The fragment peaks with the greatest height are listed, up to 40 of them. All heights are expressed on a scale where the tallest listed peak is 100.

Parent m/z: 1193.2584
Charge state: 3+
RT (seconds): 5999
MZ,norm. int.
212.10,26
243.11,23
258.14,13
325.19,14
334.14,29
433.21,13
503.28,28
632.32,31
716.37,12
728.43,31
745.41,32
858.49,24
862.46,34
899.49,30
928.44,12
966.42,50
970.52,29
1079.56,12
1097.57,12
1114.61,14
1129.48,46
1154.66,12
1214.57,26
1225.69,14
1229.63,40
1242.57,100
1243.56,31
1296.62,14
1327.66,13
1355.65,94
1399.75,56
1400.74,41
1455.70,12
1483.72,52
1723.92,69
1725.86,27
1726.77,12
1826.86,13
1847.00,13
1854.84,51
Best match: SYIDRDSEYLLQQNEPNLGLDQQLLEDLQK
Est. probability: 0.90
Also possible: none
PTMs: none | Formula: C155H245N41O56 | Calculated mass: 3576.7584 Da | Mass error: -1.4 ppm | Explained intensity: 73% | Bond coverage: 14 of 29 | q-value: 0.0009 | Protein: ATP-dependent DNA/RNA helicase DHX36 (Dhx36, D4A2Z8) | Protein positions: 153-182 | Measured neutral mass: 3576.753 Da
Assigned peaks:
ion	m/z
internal PN	212.10
internal QN	243.11
y2-NH3	258.14
internal PNL	325.19
y4	503.28
y5	632.32
y6	745.41
y7	858.49
y15^2	862.46
b8	966.42
y9-NH3	1097.57
y9	1114.61
b9	1129.48
a10	1214.57
y10	1229.63
b10	1242.57
b22^2	1296.62
a11	1327.66
b11	1355.65
y12	1399.75
a12	1455.70
b12	1483.72
y15	1723.92
b15	1854.84

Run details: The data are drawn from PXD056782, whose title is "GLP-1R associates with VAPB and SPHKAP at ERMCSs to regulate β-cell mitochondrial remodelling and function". Sampled organism(s): Rattus norvegicus. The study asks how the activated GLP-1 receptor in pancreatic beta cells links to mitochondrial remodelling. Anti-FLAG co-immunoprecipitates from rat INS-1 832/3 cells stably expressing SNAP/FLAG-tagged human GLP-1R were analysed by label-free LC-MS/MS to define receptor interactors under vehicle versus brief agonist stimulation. The sample: material: beta cell line (insulinoma cells); extract: anti-FLAG co-immunoprecipitate, on-bead tryptic digest. The digest was prepared with trypsin. Note that the data were acquired on Q Exactive with HCD fragmentation.